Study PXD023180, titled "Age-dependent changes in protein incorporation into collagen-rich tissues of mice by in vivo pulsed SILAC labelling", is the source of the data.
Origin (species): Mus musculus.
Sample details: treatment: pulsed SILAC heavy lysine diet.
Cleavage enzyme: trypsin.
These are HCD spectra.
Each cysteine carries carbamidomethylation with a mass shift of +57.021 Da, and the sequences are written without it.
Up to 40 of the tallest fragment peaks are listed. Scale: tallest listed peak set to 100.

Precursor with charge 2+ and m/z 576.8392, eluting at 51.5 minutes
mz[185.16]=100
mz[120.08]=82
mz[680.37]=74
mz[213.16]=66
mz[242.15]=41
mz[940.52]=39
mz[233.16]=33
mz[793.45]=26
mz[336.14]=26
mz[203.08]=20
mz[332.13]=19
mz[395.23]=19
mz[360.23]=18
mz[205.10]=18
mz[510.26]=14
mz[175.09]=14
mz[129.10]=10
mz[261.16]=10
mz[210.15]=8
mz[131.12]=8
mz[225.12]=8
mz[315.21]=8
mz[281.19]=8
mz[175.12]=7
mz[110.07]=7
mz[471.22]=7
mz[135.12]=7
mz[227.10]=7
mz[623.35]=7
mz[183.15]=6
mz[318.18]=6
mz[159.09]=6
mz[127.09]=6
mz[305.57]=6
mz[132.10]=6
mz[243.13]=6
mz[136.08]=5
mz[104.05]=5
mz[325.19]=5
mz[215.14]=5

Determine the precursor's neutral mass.
Evaluating 2 × (m/z − 1.00728) gives 1151.664 Da.

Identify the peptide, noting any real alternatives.
LVFLGLDNAGK[+6.0201] (very strong, 99%)

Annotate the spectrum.
210.15 (y2+); 281.19 (y3+); 395.23 (y4+); 510.26 (y5+); 623.35 (y6+); 680.37 (y7+); 793.45 (y8+); 940.52 (y9+); 213.16 (b2+); 360.23 (b3+); 135.12 (y1-H2O+); 185.16 (a2+); 233.16 (int. FL-CO); 261.16 (int. FL); 318.18 (int. FLG); 120.08 (F immonium)

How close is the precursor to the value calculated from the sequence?
A theoretical m/z of 576.8396 puts the error at -0.6 ppm.

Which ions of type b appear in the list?
b2 and b3.

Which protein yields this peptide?
Small COPII coat GTPase SAR1A (Sar1a, P36536), residues 28 to 38 (not unique: other genes encoding it, 1).